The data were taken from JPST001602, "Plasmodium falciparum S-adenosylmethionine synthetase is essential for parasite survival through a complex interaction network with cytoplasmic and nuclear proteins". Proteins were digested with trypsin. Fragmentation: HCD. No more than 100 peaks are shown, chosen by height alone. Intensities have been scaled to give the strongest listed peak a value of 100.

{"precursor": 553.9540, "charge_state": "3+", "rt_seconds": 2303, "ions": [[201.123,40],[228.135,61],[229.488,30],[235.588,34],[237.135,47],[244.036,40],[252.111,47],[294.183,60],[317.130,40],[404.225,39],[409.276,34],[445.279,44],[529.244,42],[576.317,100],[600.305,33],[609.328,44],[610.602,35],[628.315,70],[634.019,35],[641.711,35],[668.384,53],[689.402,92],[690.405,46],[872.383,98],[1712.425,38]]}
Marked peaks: {"445.279": "y4", "576.317": "y5 +M", "689.402": "y6 +I", "237.135": "b2 +VH", "529.244": "b4 +YE", "628.315": "b5 +V", "872.383": "b7 +ED", "317.130": "int(MNA)", "690.405": "y6 iso1"}
Proposed peptide: VHYEVEDVIMNALK (prob. 99%)
Monoisotopic mass: 1658.8338 Da
Mass error: +3.8 ppm
Share of listed intensity explained: 47%
Backbone bonds with an ion: 7 of 13
Residues whose order the peaks leave open: V1-H2, Y3-E4, E6-D7, N11-K14